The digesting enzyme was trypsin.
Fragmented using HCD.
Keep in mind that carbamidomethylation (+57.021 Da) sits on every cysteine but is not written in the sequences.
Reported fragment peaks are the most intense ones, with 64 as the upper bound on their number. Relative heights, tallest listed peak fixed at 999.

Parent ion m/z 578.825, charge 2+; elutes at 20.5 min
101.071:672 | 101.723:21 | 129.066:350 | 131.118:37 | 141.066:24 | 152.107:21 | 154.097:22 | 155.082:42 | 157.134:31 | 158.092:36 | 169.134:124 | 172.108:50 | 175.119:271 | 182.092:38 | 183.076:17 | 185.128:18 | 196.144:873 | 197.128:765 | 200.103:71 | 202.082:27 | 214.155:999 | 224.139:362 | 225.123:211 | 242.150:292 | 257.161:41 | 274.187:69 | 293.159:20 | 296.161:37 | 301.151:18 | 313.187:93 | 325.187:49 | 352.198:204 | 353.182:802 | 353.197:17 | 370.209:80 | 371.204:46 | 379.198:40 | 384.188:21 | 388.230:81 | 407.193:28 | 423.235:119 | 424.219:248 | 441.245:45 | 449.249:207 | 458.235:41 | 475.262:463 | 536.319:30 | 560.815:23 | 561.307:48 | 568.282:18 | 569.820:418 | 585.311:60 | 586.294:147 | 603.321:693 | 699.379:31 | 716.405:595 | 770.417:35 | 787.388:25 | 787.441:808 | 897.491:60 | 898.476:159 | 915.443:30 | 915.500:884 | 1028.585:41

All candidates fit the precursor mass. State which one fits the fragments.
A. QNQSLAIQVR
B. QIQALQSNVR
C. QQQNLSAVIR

Result: B, QIQALQSNVR.

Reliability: 0.99
Fragment matches:
mz,ion
101.07,a1
157.13,AL-CO internal
158.09,y1-NH3
172.11,QA-CO internal
175.12,y1
185.13,AL internal
200.10,QA internal
202.08,SN internal
214.16,a2
224.14,b2-H2O
225.12,b2-NH3
242.15,b2
257.16,y2-NH3
274.19,y2
293.16,y5-H2O++
301.15,SNV internal
313.19,IQA internal
352.20,b3-H2O
353.18,b3-NH3
370.21,b3
371.20,y3-NH3
388.23,y3
423.24,b4-H2O
424.22,b4-NH3
441.25,b4
449.25,y8-H2O++
458.24,y4-NH3
475.26,y4
536.32,b5-H2O
569.82,precursor-H2O++
585.31,y5-H2O
586.29,y5-NH3
603.32,y5
699.38,y6-NH3
716.41,y6
770.42,y7-NH3
787.44,y7
897.49,y8-H2O
898.48,y8-NH3
915.50,y8
1028.59,y9